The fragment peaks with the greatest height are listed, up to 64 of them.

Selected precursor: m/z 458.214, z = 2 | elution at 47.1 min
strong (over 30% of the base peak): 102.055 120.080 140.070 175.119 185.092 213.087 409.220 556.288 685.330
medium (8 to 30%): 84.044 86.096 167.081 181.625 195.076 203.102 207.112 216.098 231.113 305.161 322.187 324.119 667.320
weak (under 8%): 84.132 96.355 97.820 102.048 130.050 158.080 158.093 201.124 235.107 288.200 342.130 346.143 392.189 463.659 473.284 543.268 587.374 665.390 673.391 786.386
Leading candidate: ETEFSFR
Confidence in the match: 99%
Competing matches: n/a
Modifications: none
Molecular formula: C41H58N10O14
Monoisotopic mass: 914.4134 Da
Bond coverage: 6 of 6
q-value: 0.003
Peak identities: {"84.044": "imm E-H2O", "102.055": "a1", "120.080": "imm F", "158.093": "y1-NH3", "175.119": "y1", "203.102": "a2", "207.112": "int(FS-CO)", "213.087": "b2-H2O", "235.107": "int(FS)", "305.161": "y2-NH3", "322.187": "y2", "342.130": "b3-H2O", "392.189": "y3-NH3", "409.220": "y3", "556.288": "y4", "667.320": "y5-H2O", "685.330": "y5", "786.386": "y6"}

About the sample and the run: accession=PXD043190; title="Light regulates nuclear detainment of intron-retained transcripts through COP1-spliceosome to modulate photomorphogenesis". Taxonomy: Arabidopsis thaliana. Sample conditions: genotype: DCS3 overexpression (HA tag); treatment: immunoprecipitation bait DCS3 (HA tag). Protease used: trypsin. The instrument was Orbitrap Fusion, and the fragmentation method was HCD.